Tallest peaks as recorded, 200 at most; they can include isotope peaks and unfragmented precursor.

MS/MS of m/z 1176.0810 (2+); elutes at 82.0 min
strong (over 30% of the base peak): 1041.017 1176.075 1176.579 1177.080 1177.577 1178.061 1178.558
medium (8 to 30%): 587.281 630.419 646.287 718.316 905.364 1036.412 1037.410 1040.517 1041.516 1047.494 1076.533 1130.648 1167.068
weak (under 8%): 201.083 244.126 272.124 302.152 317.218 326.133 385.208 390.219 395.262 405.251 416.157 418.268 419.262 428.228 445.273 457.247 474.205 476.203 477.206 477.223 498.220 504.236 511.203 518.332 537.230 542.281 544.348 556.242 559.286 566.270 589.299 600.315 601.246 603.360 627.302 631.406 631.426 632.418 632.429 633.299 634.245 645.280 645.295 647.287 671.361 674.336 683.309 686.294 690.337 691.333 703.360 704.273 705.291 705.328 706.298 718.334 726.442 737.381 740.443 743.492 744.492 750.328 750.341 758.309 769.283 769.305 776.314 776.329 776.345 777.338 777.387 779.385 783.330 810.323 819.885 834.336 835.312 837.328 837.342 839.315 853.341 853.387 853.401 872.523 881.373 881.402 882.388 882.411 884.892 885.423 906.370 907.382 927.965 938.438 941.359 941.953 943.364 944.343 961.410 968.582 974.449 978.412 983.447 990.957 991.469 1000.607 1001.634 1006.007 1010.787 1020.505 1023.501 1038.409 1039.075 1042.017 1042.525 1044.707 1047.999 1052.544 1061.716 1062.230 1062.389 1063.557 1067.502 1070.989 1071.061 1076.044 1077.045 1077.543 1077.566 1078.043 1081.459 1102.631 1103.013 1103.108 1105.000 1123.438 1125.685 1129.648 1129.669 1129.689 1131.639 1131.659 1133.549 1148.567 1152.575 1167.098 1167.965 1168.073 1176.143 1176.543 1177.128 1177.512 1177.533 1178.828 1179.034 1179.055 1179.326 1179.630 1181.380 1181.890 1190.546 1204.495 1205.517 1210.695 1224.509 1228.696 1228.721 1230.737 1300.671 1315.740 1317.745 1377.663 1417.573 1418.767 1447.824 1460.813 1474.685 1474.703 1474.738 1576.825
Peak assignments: y3+ +GIK 317.218; y4+ +T 418.268; y6+ +LV 630.419; y7+ +I 743.492; y9+ +QE 1000.607; y10+ +E 1129.648; y11+ +V 1228.696; y12+ +S 1315.740; y18++ 1040.517; y19++ +A 1076.044; b2+ +AE 201.083; b3+ +A 272.124; b5+ +PE 498.220; b6+ +F 645.295; b7+ +M 776.329; b8+ +E 905.364; b9+ +M 1036.412; b10+ +S 1123.438; y11-H2O+ 1210.695; b7-H2O+ 758.309; b11-H2O+ 1204.495; a3+ 244.126; parent-H2O++ 1167.068; parent++ 1176.075; y6+ M+1 631.426; y6+ M+2 632.429; b7+ M+1 777.338; b8+ M+1 906.370; b9+ M+1 1037.410; b9+ M+2 1038.409; y18++ M+1 1041.017; y18++ M+2 1041.516; y18++ M+3 1042.017; parent++ M+1 1176.579; parent++ M+2 1177.080
Possible sequences:
* AEAPEFMEMSVEQEILVTGIK: 99%
Theoretical neutral mass: 2350.1436 Da | Precursor mass error: +1.6 ppm | Bond coverage: 14 of 20 | Measured neutral mass: 2350.147 Da | Termini: one end was not made by the enzyme

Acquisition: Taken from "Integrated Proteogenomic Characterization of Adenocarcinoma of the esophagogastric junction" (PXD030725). The sample was taken from Homo sapiens. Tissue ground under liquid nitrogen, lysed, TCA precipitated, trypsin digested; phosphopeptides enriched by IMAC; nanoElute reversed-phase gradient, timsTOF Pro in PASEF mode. Sample conditions: material: esophagogastric junction tissue. The peptides come from proteins digested with trypsin.